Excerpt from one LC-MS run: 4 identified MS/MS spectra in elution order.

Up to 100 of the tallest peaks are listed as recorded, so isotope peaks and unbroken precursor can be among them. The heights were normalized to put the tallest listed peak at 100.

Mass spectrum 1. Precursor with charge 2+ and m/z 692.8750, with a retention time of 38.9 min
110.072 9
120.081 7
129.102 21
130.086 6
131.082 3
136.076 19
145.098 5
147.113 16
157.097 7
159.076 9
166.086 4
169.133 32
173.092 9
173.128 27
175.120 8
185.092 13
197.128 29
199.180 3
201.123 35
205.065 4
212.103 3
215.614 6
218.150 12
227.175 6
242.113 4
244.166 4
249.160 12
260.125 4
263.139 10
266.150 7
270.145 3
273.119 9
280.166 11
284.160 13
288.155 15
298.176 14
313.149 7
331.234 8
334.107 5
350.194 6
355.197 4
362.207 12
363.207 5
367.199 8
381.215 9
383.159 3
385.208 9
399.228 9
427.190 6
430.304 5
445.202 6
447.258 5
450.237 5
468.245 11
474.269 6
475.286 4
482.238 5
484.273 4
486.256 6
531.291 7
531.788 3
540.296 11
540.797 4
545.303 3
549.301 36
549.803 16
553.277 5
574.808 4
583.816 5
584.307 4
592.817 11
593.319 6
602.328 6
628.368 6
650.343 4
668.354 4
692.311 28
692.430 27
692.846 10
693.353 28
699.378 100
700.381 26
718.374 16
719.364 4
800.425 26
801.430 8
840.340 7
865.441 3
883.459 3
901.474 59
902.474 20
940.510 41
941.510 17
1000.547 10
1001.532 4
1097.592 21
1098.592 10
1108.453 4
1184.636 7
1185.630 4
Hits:
1. SLSPVTTPGAGGAAAK [99%]
Protein: Uncharacterized protein (Esi_0212_0061, D7FRC5)
Marked peaks: 147.113 is y1, 218.150 is y2, 474.269 is y6, 545.303 is y7, 602.328 is y8, 699.378 is y9, 350.194 is y9^2+, 800.425 is y10, 901.474 is y11, 1000.547 is y12, 1097.592 is y13, 549.301 is y13^2+, 1184.636 is y14, 592.817 is y14^2+, 201.123 is b2, 288.155 is b3, 385.208 is b4, 484.273 is b5, 129.102 is y1-18, 130.086 is y1-17, 883.459 is y11-18, 540.296 is y13-18^2+, 583.816 is y14-18^2+, 584.307 is y14-17^2+, 270.145 is b3-18, 367.199 is b4-18, 173.128 is a2, 157.097 is int. SP-28, 169.133 is int. PV-28, 185.092 is int. SP, 197.128 is int. PV, 266.150 is int. SPV-18, 280.166 is int. LSP-18, 284.160 is int. SPV, 298.176 is int. LSP, 540.797 is y13-18^2+ M+1, 549.803 is y13^2+ M+1, 593.319 is y14^2+ M+1, 700.381 is y9 M+1, 801.430 is y10 M+1, 902.474 is y11 M+1, 1098.592 is y13 M+1, 1185.630 is y14 M+1

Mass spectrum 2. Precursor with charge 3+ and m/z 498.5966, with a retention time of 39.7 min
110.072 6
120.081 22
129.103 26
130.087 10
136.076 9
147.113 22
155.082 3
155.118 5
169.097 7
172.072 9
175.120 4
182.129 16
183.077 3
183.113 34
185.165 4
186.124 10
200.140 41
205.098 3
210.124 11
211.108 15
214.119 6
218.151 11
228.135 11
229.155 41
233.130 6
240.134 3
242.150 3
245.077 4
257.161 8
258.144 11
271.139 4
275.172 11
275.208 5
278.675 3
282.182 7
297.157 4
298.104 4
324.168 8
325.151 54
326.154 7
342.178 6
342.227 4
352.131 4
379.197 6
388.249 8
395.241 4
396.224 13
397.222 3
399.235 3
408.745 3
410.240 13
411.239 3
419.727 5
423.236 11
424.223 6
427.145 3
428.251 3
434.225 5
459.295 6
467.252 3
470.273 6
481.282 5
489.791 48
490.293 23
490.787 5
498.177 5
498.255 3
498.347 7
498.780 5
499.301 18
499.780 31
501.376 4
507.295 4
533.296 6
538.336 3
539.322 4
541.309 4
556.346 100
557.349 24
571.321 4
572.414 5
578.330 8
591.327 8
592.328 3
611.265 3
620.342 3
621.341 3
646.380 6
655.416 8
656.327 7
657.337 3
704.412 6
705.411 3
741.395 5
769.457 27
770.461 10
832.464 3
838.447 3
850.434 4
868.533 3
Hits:
1. KAGAAAADPYAFAAAK [99%]
Protein: ZNF598/HEL2 PAH domain-containing protein (Esi_0638_0005, D7G5E7)
Marked peaks: 147.113 is y1, 218.151 is y2, 507.295 is y5, 578.330 is y6, 741.395 is y7, 838.447 is y8, 419.727 is y8^2+, 200.140 is b2, 257.161 is b3, 399.235 is b5, 470.273 is b6, 541.309 is b7, 129.103 is y1-18, 130.087 is y1-17, 182.129 is b2-18, 183.113 is b2-17, 240.134 is b3-17, 214.119 is int. AAA, 271.139 is int. AGAA, 120.081 is imm. F, 136.076 is imm. Y
Probable second peptide in the scan: QVNVPALQK [z=2] - 228.135 is b2, 275.172 is y2, 342.178 is b3, 459.295 is y4, 556.346 is y5, 655.416 is y6, 769.457 is y7

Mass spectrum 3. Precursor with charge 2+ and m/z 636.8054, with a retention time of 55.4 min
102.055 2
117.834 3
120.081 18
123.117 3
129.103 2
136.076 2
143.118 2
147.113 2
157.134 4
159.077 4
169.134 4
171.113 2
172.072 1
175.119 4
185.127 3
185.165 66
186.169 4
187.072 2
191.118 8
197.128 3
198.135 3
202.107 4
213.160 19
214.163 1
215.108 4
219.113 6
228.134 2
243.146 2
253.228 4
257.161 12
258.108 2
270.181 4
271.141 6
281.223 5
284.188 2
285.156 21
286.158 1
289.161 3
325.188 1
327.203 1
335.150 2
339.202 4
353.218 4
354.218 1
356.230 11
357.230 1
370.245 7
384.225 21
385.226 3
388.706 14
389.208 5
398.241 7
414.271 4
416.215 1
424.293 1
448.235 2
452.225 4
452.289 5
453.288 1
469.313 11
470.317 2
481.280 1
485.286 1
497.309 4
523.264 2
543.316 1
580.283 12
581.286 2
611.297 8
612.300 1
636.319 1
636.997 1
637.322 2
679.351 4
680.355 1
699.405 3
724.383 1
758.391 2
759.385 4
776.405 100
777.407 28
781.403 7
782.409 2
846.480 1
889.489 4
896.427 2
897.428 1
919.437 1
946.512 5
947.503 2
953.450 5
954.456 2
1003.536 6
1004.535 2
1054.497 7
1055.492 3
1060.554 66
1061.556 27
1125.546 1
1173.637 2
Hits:
1. FATGDGIYLC[Carbamidomethyl]R [90%]
Protein: Glucose-methanol-choline oxidoreductase N-terminal domain-containing protein (Esi_0003_0214, D7FW40)
Marked peaks: 175.119 is y1, 335.150 is y2, 448.235 is y3, 611.297 is y4, 724.383 is y5, 781.403 is y6, 896.427 is y7, 953.450 is y8, 1054.497 is y9, 1125.546 is y10, 219.113 is b2, 191.118 is a2, 120.081 is imm. F, 136.076 is imm. Y, 612.300 is y4 M+1, 782.409 is y6 M+1, 897.428 is y7 M+1, 954.456 is y8 M+1, 1055.492 is y9 M+1
Probable second peptide in the scan: VIGGGLPVGAYGGR [z=2] - 213.160 is b2, 270.181 is b3, 289.161 is y3, 327.203 is b4, 384.225 is b5, 452.225 is y4, 497.309 is b6, 523.264 is y5, 580.283 is y6, 679.351 is y7, 776.405 is y8, 889.489 is y9, 946.512 is y10, 1003.536 is y11, 1060.554 is y12, 1173.637 is y13

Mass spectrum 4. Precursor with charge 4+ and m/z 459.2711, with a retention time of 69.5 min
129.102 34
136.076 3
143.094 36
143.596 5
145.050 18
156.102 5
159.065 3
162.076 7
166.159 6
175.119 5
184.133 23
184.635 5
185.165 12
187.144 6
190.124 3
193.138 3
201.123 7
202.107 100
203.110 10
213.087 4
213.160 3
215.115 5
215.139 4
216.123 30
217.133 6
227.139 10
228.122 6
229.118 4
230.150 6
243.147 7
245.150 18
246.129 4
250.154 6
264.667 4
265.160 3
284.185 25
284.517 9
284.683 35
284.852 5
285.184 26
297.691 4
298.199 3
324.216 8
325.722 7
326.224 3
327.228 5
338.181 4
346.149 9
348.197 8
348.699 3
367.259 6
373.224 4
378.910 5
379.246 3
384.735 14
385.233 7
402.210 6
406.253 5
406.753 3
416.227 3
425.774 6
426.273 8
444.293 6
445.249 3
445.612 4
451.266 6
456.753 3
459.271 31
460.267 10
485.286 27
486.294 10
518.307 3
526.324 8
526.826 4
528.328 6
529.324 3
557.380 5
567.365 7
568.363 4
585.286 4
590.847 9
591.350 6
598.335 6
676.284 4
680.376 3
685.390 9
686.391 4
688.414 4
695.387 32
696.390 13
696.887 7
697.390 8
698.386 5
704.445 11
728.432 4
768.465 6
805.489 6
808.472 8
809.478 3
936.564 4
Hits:
1. VLTKPDPFKLPFIYR [90%]
Protein: Prohibitin (Phb2, D7G0Y3)
Marked peaks: 175.119 is y1, 338.181 is y2, 451.266 is y3, 598.335 is y4, 695.387 is y5, 348.197 is y5^2+, 808.472 is y6, 936.564 is y7, 590.847 is y9^2+, 213.160 is b2, 185.165 is a2, 459.271 is parent^4+, 136.076 is imm. Y, 348.699 is y5^2+ M+1, 591.350 is y9^2+ M+1, 696.390 is y5 M+1, 697.390 is y5 M+2, 809.478 is y6 M+1

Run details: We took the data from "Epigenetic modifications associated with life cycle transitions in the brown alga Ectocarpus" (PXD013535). Material from Ectocarpus siliculosus was analysed. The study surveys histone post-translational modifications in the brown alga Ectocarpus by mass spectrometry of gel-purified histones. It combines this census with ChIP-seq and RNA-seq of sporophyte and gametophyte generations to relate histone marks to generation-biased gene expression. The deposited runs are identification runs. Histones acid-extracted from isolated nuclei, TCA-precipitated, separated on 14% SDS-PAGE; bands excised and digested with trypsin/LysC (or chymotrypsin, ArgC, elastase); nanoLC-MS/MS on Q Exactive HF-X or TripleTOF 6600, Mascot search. Recorded for this sample: strain: Ec32; material: histones from isolated nuclei; extract: acid-extracted histones, SDS-PAGE gel band, protease digest. Peptides were generated by digestion with trypsin. The measurements used Q Exactive HF-X as the mass spectrometer and HCD for fragmentation.